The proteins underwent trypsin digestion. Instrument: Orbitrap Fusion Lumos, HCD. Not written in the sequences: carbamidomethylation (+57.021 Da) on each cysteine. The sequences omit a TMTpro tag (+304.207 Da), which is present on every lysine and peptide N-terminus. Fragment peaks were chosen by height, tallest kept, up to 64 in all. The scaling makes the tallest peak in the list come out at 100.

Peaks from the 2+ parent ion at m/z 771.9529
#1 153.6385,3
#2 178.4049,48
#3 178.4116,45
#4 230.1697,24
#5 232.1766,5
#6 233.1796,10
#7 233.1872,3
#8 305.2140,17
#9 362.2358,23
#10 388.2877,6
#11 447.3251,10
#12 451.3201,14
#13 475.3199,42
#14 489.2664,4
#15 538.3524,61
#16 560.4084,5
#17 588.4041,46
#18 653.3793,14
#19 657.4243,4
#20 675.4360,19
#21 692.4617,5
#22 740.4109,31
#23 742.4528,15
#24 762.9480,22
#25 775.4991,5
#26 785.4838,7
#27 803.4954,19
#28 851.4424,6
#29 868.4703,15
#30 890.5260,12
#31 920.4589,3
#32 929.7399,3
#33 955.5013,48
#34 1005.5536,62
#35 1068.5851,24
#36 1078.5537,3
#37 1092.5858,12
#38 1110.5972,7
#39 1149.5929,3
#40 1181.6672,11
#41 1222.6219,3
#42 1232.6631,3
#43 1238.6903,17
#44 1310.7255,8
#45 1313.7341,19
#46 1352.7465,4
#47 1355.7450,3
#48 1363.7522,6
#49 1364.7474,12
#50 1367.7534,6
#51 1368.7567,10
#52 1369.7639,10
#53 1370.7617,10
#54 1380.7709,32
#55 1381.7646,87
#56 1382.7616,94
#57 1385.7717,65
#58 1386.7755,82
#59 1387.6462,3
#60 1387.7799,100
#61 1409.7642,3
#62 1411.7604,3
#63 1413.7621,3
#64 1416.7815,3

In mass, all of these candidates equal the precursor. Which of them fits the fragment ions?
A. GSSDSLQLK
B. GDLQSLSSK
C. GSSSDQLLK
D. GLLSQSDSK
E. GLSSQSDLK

D, i.e. GLLSQSDSK. Matches among the b and y ions: 6 for A, 6 for B, 4 for C, 16 for D and 6 for E.

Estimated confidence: firm, 99%
What each peak is:
  1005.5536 b7
  538.3524 y2
  955.5013 y6
  588.4041 b3
  475.3199 b2
  740.4109 y4
  1068.5851 y7
  362.2358 b1
  762.9480 prec-18^2
  675.4360 b4
  803.4954 b5
  305.2140 tag ion
  868.4703 y5
  653.3793 y3
  451.3201 y1
  890.5260 b6
  1092.5858 b8
  1181.6672 y8
  447.3251 a2
  785.4838 b5-18
  851.4424 y5-17
  775.4991 a5
  560.4084 a3
  657.4243 b4-18